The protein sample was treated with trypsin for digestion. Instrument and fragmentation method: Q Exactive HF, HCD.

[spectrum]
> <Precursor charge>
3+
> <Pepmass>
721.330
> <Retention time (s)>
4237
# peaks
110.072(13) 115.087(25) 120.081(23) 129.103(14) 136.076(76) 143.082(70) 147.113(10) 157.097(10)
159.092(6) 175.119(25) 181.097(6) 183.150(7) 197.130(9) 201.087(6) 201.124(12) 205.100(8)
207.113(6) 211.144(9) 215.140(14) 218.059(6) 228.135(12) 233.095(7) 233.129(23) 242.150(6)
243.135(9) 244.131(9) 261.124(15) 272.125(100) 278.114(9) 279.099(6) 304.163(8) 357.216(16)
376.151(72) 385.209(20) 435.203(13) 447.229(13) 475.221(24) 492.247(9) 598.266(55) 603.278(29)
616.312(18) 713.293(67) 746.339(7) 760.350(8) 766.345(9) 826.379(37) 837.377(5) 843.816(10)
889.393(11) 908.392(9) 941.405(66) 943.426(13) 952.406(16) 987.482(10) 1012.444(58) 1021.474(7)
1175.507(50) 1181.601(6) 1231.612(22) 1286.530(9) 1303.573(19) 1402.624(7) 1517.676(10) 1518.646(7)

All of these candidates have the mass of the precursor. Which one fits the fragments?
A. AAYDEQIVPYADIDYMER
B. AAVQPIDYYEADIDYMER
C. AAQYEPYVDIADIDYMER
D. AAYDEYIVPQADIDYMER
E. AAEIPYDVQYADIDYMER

E, peptide AAEIPYDVQYADIDYMER. For the b and y ions, the match counts are 11 for A, 10 for B, 9 for C, 9 for D and 17 for E.

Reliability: 99%
Assigned peaks: 175.119 [y1], 304.163 [y2], 435.203 [y3], 598.266 [y4], 713.293 [y5], 826.379 [y6], 941.405 [y7], 1012.444 [y8], 1175.507 [y9], 1303.573 [y10], 1402.624 [y11], 889.393 [y14++], 143.082 [b2], 272.125 [b3], 385.209 [b4], 760.350 [b7], 987.482 [b9], 1286.530 [y10-NH3], 115.087 [a2], 244.131 [a3], 357.216 [a4], 183.150 [internal IP-CO], 201.087 [internal AE], 211.144 [internal IP], 215.140 [internal EI-CO], 228.135 [internal VQ], 233.129 [internal PY-CO], 243.135 [internal EI], 261.124 [internal PY], 279.099 [internal YD], 376.151 [internal PYD], 475.221 [internal PYDV], 603.278 [internal PYDVQ], 766.345 [internal PYDVQY], 136.076 [imm(Y)]